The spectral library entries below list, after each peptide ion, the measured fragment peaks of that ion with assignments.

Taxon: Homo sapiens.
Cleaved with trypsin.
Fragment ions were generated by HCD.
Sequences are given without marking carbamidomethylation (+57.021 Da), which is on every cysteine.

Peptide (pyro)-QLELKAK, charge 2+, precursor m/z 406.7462
127.086 = 12
129.102 = 83 y1-H2O
130.065 = 8
130.086 = 25 y1-NH3
136.076 = 15
147.113 = 43 y1
197.128 = 100 a2
200.139 = 10 y2-H2O
218.149 = 63 y2
225.123 = 46 b2
233.128 = 8
242.186 = 13 internal-LK
254.160 = 15
258.160 = 12
285.683 = 52 y5-H2O++
294.689 = 20 y5++
325.641 = 69
328.234 = 18 y3-H2O
346.244 = 76 y3
354.165 = 51 b3
387.146 = 18
397.742 = 23 p-H2O++
398.239 = 15
417.225 = 7
441.319 = 7 y4-H2O
459.328 = 95 y4
467.249 = 9 b4
479.259 = 8
509.216 = 24
511.232 = 18
527.228 = 10
570.362 = 20 y5-H2O
588.372 = 52 y5
648.370 = 12 b6-H2O
666.379 = 27 b6
674.362 = 8
684.391 = 20
695.294 = 31
713.308 = 9
723.288 = 22
Probability correct: 99%